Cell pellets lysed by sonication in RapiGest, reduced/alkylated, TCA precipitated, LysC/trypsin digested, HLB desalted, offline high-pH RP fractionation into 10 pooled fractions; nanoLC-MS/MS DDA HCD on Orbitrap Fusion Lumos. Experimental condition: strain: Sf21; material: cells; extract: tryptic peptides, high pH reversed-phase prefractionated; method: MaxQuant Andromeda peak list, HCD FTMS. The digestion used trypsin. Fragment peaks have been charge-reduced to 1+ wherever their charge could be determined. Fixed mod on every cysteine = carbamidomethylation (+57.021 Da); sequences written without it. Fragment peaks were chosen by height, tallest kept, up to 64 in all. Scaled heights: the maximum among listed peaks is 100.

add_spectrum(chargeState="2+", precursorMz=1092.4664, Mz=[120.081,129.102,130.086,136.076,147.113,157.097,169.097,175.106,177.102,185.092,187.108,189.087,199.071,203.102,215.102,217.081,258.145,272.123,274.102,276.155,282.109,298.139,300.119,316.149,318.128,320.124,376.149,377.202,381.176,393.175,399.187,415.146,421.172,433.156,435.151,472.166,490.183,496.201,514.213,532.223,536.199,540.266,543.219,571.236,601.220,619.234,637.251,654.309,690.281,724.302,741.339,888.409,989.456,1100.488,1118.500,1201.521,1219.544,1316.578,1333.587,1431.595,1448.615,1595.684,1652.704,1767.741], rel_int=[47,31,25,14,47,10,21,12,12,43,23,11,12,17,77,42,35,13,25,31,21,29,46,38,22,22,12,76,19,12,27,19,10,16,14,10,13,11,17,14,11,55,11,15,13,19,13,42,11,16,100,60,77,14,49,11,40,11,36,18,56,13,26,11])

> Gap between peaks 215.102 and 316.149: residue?
For a gap of 101.047, the match is threonine (T), with residue mass 101.048.

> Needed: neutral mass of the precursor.
2182.918 Da. Working: subtract the proton mass 1.00728 from the m/z, then multiply by 2.

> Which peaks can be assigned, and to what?
147.113 is y1 +K, 276.155 is y2 +E, 377.202 is y3 +T, 540.266 is y4 +Y, 654.309 is y5 +N, 741.339 is y6 +S, 888.409 is y7 +F, 989.456 is y8 +T, 1118.500 is y9 +E, 1219.544 is y10 +T, 1333.587 is y11 +N, 1448.615 is y12 +D, 1595.684 is y13 +F, 1652.704 is y14 +G, 1767.741 is y15 +D, 215.102 is b2 +VD, 316.149 is b3 +T, 532.223 is b5 +TD, 129.102 is y1-H2O, 130.086 is y1-NH3, 258.145 is y2-H2O, 1100.488 is y9-H2O, 1431.595 is y12-NH3, 298.139 is b3-H2O, 399.187 is b4-H2O, 514.213 is b5-H2O, 571.236 is b6-H2O, 187.108 is a2, 175.106 is TT-CO internal, 185.092 is TT-H2O internal, 189.087 is DT-CO internal, 199.071 is DT-H2O internal, 203.102 is TT internal, 217.081 is DT internal, 274.102 is TDG internal, 300.119 is DTT-H2O internal, 318.128 is DTT internal, 320.124 is DGF internal, 421.172 is TDGF internal, 433.156 is DTTD internal, 435.151 is DGFD internal, 120.081 is F immonium, 136.076 is Y immonium

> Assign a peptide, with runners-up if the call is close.
VDTTDGFDNTETFSNYTEK, 99%

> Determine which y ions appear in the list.
y1, y2, y3, y4, y5, y6, y7, y8, y9, y10, y11, y12, y13, y14 and y15.

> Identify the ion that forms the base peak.
The annotation at m/z 741.339 is y6, which stands for the last 6 residues (SNYTEK), charge 1+.

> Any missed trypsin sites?
Zero missed sites.

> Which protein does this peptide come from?
Inositol polyphosphate 5-phosphatase K isoform X1 (LOC118269157, A0A9R0EKN6, Spodoptera frugiperda), residues 375 to 393.